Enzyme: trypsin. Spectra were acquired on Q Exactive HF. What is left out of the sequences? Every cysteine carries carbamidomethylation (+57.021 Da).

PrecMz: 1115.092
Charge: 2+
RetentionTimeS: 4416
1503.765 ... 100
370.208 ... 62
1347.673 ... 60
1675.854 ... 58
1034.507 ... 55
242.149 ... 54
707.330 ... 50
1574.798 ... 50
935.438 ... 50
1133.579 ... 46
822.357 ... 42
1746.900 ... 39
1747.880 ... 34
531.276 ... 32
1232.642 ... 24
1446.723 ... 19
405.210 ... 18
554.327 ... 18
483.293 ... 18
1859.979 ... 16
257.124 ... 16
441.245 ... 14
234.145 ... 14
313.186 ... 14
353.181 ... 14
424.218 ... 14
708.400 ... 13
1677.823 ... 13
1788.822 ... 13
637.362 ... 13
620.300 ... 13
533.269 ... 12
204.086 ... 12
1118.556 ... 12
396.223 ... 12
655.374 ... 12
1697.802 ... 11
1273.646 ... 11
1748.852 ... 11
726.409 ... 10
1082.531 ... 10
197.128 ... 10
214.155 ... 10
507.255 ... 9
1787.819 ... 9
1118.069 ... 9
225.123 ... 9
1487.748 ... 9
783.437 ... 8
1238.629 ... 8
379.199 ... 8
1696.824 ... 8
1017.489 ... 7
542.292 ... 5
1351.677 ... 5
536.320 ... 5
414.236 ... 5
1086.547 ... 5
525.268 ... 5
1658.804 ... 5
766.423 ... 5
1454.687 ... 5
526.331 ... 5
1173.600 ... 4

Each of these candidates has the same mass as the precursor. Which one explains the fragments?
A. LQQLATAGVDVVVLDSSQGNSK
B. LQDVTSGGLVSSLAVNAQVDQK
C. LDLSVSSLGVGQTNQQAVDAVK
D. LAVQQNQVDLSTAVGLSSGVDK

Choice A, LQQLATAGVDVVVLDSSQGNSK.

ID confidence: 99%
Fragment ions:
a2	214.155
b2-NH3	225.123
y2	234.145
b2	242.149
internal QQ	257.124
internal QLA	313.186
b3-NH3	353.181
b3	370.208
y4	405.210
internal QLAT	414.236
internal QQLA	441.245
b4	483.293
a5	526.331
y5	533.269
b5-H2O	536.320
b5	554.327
y6	620.300
b6-H2O	637.362
b6	655.374
y7	707.330
b7-H2O	708.400
b7	726.409
b8	783.437
y8	822.357
y9	935.438
y10-NH3	1017.489
y10	1034.507
y11	1133.579
y12	1232.642
y13	1347.673
y14	1446.723
y15	1503.765
y16	1574.798
y17-NH3	1658.804
y17	1675.854
y18	1746.900
y19	1859.979